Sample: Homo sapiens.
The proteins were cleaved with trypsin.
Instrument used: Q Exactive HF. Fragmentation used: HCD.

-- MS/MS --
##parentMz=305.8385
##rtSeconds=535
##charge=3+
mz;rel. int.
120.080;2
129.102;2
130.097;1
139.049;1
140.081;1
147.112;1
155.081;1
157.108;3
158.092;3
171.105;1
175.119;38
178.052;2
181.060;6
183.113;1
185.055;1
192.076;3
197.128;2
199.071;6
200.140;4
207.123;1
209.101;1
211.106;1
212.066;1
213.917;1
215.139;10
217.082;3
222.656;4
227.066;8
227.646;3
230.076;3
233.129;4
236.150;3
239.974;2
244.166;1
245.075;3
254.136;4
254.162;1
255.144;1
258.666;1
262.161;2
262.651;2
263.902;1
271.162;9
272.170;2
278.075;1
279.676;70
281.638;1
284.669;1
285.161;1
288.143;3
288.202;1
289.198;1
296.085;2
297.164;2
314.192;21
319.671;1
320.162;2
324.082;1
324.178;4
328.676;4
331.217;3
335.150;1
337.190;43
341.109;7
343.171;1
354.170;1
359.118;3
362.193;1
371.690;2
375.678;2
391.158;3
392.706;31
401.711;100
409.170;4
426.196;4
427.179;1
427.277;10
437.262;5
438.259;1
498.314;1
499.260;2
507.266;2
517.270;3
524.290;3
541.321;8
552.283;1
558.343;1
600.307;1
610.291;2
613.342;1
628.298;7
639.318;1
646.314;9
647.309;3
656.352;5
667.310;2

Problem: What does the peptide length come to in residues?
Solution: Its length is 7 residues.

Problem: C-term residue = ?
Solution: Arginine (R).

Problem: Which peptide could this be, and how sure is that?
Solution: {"LEDNIRR": "99%"}

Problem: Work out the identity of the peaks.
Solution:
157.11	y1-H2O
158.09	y1-NH3
175.12	y1
215.14	a2
217.08	int ED-CO
222.66	y3++
227.07	int ED-H2O
230.08	int DN
245.08	int ED
271.16	y4-NH3++
279.68	y4++
314.19	y2-NH3
328.68	y5-NH3++
331.22	y2
337.19	y5++
341.11	int EDN-H2O
359.12	int EDN
362.19	b6-H2O++
392.71	y6-H2O++
401.71	y6++
427.28	y3-NH3
499.26	int DNIR
541.32	y4-NH3
558.34	y4
656.35	y5-NH3